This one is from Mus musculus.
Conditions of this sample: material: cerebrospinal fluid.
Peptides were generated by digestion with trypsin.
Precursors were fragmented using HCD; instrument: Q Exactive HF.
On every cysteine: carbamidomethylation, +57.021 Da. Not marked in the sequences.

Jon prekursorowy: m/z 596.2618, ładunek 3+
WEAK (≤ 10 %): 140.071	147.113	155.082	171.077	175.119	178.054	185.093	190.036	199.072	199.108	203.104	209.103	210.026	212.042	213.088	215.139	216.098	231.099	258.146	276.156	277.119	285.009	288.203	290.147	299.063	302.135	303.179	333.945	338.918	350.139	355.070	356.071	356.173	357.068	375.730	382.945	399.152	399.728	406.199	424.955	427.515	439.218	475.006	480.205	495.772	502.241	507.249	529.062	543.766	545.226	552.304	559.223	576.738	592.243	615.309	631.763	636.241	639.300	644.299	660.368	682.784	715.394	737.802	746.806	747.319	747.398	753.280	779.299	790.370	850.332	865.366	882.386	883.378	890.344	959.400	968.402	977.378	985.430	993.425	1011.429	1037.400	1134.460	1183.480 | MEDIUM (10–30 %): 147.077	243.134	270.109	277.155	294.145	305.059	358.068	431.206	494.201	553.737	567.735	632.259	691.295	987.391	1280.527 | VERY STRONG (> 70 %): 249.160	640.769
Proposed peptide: YLETPGDENEHAHFQ
Posterior probability: 99%
Modifications: none
Formula: C78H107N21O28
Monoisotopic mass: 1785.7594 Da
Precursor error: +2.3 ppm
Intensity explained: 56%
Backbone bonds with an ion: 11 of 14
Protein's organism: Mus musculus
Ion assignments:
a2	249.160
y11++	640.769
b2	277.155
y2	294.145
y1	147.077
y11-NH3++	632.259
y3	431.206
y11	1280.527
int PGD	270.109
int LE	243.134
y12++	691.295
y10	1183.480
int PGDE	399.152
y5	639.300
y7	882.386
y10++	592.243
int ET-H2O	213.088
y4	502.241
int ET-CO	203.104
y2-NH3	277.119
y8	1011.429
int ET	231.099
int PG	155.082
int LE-CO	215.139
y11-H2O++	631.763
b3	406.199
int TP	199.108
int AHF	356.173
b13++	747.319
y12-NH3++	682.784
y13-H2O++	746.806
b4	507.249
y7-NH3	865.366
y8-H2O	993.425
int HA	209.103